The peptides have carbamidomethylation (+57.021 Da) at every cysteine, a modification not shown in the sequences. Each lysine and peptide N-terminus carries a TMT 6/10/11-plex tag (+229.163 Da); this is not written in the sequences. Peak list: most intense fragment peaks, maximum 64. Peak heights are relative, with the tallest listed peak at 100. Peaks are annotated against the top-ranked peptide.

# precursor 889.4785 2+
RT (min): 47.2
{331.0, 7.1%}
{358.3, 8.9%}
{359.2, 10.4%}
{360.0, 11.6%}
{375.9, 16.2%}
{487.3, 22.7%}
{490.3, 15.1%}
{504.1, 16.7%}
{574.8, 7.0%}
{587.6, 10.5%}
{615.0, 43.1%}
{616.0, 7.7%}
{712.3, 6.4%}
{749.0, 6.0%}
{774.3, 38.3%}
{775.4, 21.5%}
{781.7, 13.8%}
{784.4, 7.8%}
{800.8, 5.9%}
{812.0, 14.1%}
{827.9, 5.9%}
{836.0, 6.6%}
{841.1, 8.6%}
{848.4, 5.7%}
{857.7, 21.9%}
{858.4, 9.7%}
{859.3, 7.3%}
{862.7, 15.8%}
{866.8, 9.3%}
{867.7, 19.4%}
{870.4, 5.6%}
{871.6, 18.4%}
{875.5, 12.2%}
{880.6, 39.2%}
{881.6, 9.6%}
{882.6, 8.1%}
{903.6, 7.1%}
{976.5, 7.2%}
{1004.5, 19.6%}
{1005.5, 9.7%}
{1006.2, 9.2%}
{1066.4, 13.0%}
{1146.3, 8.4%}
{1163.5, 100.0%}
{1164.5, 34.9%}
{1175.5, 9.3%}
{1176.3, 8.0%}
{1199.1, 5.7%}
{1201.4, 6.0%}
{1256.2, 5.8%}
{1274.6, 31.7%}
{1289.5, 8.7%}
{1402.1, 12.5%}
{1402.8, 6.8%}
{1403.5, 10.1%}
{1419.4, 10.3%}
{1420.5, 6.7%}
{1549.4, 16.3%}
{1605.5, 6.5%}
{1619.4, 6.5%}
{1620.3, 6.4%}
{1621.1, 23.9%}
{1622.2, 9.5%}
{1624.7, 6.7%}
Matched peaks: {"y2": 490.3, "y5": 774.3, "y6": 903.6, "y7": 1066.4, "y8": 1163.5, "y10": 1419.4, "b1": 359.2, "b2": 487.3, "b3": 615.0, "b4": 712.3, "b5": 875.5, "b6": 1004.5, "b8": 1175.5, "y9-17": 1274.6, "b5-17": 858.4, "a1": 331.0, "a6": 976.5, "prec-18^2": 880.6, "b3 13C": 616.0, "y5 13C": 775.4, "b6 13C": 1005.5, "y8 13C": 1164.5, "b8 13C": 1176.3, "y10 13C": 1420.5}
Assignment: EQQPYEGNINK
ID confidence: 99%
Mods: only the fixed ones | Molecular formula: C72[13C]8H126N18[15N]2O25 | Theoretical neutral mass: 1776.9412 Da | Precursor error: +0.7 ppm | Matched intensity: 55% | Residues whose order the peaks leave open: G7-N8, N10-K11

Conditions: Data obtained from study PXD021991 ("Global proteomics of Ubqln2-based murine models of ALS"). Organisms in this study: Homo sapiens and Mus musculus. Sample details: material: hippocampus; tmt channels: Ubqln2 knockout and wild type littermates mixed; method: TMT10-plex SPS-MS3, Orbitrap Fusion; fraction: 9. Protein digestion was performed with trypsin. How were the ions fragmented? By CID. Fragment tolerance: 0.5 m/z.